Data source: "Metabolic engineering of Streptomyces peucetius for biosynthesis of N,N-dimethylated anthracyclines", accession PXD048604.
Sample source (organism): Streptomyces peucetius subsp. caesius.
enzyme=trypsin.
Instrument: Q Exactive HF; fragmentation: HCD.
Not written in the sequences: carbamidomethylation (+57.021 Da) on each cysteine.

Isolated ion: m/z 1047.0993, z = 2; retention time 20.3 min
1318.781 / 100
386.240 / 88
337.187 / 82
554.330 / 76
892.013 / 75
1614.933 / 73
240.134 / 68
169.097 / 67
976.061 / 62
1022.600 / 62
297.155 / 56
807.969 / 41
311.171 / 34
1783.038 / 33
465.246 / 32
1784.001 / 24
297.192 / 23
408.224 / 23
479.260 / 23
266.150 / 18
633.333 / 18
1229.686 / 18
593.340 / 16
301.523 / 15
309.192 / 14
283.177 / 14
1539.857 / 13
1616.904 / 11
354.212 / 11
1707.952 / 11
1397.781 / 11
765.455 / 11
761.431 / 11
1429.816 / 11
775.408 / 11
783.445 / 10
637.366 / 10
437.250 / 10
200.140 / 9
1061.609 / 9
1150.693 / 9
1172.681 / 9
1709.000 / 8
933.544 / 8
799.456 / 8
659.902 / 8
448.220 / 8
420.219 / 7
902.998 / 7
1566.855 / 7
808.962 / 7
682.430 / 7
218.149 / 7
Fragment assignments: 169.097 is int AP | 200.140 is y2-H2O | 218.149 is y2 | 240.134 is b3 | 266.150 is int PAP | 283.177 is a4 | 297.155 is int PAQ | 297.192 is int PAK | 311.171 is b4 | 337.187 is int APAP | 386.240 is y4 | 408.224 is b5 | 465.246 is int PAPAQ | 479.260 is b6 | 554.330 is y6 | 593.340 is int PAQPAK | 659.902 is y14++ | 682.430 is y7 | 761.431 is b17-H2O++ | 765.455 is y8-H2O | 775.408 is b9 | 799.456 is y17-NH3++ | 807.969 is y17++ | 892.013 is y19++ | 902.998 is b20++ | 976.061 is y21++ | 1022.600 is y11 | 1150.693 is y12 | 1318.781 is y14 | 1429.816 is y15-NH3 | 1539.857 is b17 | 1614.933 is y17 | 1707.952 is b19 | 1783.038 is y19
Proposed peptides:
1) AAPAPAPAQPAKPAATKPAPAAK, almost certain
Modifications: none | Elemental formula: C95H157N27O26 | Bond coverage: 13 of 22 | Neutral mass: 2092.184 Da